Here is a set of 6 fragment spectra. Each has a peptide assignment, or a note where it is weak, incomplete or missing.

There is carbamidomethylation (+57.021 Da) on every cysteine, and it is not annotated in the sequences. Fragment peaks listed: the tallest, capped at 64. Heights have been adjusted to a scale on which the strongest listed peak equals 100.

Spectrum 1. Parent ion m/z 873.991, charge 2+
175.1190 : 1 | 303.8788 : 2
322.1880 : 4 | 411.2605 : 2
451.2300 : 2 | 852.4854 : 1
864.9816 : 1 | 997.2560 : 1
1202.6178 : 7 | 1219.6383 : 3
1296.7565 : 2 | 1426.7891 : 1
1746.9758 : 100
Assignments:
m/z 1746.9758: parent+
m/z 1202.6178: y10-NH3+
m/z 322.1880: y2+
m/z 1219.6383: y10+
m/z 411.2605: b4-H2O+
m/z 1296.7565: b12+
m/z 451.2300: y3+
m/z 175.1190: y1+
m/z 864.9816: parent-H2O++
Candidate: LTITVPSTVIRDEFR
Certainty: 0.90
Mods: none
Explained intensity: 96%
Protein's organism: Candidatus Nitrosocaldus

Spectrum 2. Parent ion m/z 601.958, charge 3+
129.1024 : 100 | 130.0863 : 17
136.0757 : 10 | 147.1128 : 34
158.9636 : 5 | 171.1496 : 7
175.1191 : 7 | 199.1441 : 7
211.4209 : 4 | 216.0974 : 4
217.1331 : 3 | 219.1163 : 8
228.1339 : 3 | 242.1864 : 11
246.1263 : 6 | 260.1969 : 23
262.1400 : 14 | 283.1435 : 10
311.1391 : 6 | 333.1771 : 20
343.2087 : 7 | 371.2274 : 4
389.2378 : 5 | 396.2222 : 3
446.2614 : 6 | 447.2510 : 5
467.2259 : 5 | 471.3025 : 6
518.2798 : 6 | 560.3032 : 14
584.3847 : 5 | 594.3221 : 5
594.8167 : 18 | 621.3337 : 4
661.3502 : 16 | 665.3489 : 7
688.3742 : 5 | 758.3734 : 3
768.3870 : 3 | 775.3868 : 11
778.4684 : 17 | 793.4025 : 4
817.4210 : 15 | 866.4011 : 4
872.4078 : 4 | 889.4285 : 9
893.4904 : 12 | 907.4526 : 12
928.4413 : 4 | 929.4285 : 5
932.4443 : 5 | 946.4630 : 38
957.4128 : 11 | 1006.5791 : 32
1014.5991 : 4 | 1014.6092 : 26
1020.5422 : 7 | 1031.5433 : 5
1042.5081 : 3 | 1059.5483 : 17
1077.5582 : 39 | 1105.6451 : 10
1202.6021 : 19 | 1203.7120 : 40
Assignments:
m/z 129.1024: y1-H2O+
m/z 147.1128: y1+
m/z 333.1771: y3+
m/z 130.0863: y1-NH3+
m/z 661.3502: y6+
m/z 262.1400: y2+
m/z 560.3032: y5+
m/z 242.1864: b2+
m/z 775.3868: y7+
m/z 136.0757: imm Y
m/z 889.4285: y8+
m/z 446.2614: y4+
m/z 872.4078: y8-NH3+
m/z 758.3734: y7-NH3+
m/z 768.3870: b6+
Candidate: IKFYTDM[Oxidation]NNTNIADK
Certainty: 0.99
Mods: oxidation on M7
Explained intensity: 35%
Protein's organism: Candidatus Nitrosocaldus

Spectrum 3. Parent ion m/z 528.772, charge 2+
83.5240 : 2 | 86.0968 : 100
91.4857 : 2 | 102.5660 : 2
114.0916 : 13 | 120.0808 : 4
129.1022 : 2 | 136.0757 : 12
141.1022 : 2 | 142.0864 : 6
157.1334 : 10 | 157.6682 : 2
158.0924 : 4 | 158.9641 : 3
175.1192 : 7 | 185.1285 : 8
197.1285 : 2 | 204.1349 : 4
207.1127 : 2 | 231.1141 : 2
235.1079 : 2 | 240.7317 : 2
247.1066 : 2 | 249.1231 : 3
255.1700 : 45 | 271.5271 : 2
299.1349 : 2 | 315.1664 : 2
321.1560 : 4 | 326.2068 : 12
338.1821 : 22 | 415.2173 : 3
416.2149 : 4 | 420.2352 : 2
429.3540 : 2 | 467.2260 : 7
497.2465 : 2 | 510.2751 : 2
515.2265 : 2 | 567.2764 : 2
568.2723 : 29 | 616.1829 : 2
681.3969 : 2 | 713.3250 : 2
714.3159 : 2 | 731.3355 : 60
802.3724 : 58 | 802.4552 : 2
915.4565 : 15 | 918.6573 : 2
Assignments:
m/z 86.0968: imm L/I
m/z 731.3355: y5+
m/z 802.3724: y6+
m/z 255.1700: b2+
m/z 568.2723: y4+
m/z 338.1821: y2+
m/z 915.4565: y7+
m/z 114.0916: a1+
m/z 326.2068: b3+
m/z 136.0757: imm Y
m/z 157.1334: internal LA-CO
m/z 185.1285: internal LA
m/z 175.1192: y1+
m/z 467.2260: y3+
m/z 142.0864: b1+
m/z 321.1560: y2-NH3+
m/z 158.0924: y1-NH3+
m/z 207.1127: internal AY-CO
m/z 713.3250: y5-H2O+
m/z 714.3159: y5-NH3+
m/z 235.1079: internal AY
Candidate: [Acetyl]-VLAYTEYR
Certainty: 0.99
Mods: acetylation on the N-terminus
Explained intensity: 87%
Protein's organism: Candidatus Nitrosocaldus

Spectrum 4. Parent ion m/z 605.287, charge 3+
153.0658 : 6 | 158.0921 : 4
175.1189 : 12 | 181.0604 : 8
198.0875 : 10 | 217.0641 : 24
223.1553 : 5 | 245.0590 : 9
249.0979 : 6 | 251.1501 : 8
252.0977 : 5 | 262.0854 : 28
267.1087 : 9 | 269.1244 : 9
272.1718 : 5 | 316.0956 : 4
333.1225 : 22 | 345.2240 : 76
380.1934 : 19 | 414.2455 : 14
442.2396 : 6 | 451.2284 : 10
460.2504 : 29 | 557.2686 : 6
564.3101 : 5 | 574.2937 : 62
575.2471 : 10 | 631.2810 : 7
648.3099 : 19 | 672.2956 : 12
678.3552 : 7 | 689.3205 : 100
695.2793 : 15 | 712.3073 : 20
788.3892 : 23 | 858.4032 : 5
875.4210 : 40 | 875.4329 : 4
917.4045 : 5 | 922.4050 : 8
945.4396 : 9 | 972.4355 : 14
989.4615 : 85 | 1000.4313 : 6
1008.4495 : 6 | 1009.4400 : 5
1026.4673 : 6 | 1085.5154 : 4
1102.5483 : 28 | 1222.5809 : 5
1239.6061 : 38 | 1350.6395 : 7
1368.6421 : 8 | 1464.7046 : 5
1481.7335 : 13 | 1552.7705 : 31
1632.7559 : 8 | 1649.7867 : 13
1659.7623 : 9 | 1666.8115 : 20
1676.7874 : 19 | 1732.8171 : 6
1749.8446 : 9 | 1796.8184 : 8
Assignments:
m/z 333.1225: b3+
m/z 1481.7335: y12+
m/z 175.1189: y1+
m/z 1368.6421: y11+
m/z 1350.6395: y11-H2O+
m/z 1464.7046: y12-NH3+
m/z 158.0921: y1-NH3+
m/z 316.0956: b3-NH3+
Candidate: NSMLM[Oxidation]EGEIIVNEYR
Certainty: 0.60

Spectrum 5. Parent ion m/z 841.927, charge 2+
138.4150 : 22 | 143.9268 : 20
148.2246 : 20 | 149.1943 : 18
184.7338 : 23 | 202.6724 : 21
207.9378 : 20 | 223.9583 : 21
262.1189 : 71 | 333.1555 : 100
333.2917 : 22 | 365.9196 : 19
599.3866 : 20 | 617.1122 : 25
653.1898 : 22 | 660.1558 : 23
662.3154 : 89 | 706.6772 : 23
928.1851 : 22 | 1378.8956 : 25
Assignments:
m/z 333.1555: b3+
m/z 662.3154: y6+
m/z 262.1189: b2+
Candidate: NFALIEGYIPASMEK
Certainty: 0.60

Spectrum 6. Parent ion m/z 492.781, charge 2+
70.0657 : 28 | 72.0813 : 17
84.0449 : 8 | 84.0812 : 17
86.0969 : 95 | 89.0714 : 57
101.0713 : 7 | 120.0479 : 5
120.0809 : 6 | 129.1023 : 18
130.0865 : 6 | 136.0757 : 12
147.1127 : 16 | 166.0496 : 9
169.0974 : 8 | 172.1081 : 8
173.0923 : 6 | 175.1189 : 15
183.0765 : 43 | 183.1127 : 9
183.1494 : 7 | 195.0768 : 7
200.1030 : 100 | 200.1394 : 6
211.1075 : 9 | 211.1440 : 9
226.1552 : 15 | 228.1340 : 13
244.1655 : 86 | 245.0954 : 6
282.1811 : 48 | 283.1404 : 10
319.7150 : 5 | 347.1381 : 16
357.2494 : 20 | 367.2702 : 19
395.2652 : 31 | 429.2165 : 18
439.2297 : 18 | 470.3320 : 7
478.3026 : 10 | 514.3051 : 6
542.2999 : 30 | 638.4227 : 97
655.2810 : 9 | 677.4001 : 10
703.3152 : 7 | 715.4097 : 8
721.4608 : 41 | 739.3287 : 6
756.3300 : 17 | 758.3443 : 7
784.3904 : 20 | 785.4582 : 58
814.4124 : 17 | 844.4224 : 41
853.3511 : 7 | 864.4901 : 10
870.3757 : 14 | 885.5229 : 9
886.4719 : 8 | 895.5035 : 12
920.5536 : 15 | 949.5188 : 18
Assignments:
m/z 200.1030: b2+
m/z 638.4227: y6+
m/z 86.0969: imm L/I
m/z 244.1655: y2+
m/z 785.4582: y7+
m/z 282.1811: internal PAL
m/z 183.0765: b2-NH3+
m/z 721.4608: y7-CH4SO+
m/z 395.2652: internal PALL
m/z 70.0657: imm P
m/z 357.2494: y3+
m/z 129.1023: y1-H2O+
m/z 429.2165: internal M[Oxidation]PAL
m/z 84.0812: imm K-NH3
m/z 147.1127: y1+
m/z 347.1381: b3+
m/z 226.1552: y2-H2O+
m/z 677.4001: b7-CH4SO+
m/z 283.1404: b3-CH4SO+
m/z 211.1440: internal LP
m/z 84.0449: imm Q-NH3
m/z 172.1081: a2+
m/z 169.0974: internal PA
m/z 101.0713: imm Q
m/z 470.3320: y4+
m/z 183.1494: internal LP-CO
m/z 245.0954: internal M[Oxidation]P
m/z 130.0865: y1-NH3+
m/z 319.7150: y6++
Candidate: AQM[Oxidation]PALLPK
Certainty: 0.99
Mods: oxidation on M3
Explained intensity: 64%
Protein's organism: Candidatus Nitrosocaldus

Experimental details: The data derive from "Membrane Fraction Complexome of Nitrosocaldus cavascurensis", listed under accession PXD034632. Sample species: Candidatus Nitrosocaldus cavascurensis. Digestion enzyme: trypsin. Instrument: Q Exactive HF. Multiply charged fragments may be listed at their singly charged m/z, since the data were charge-deconvoluted.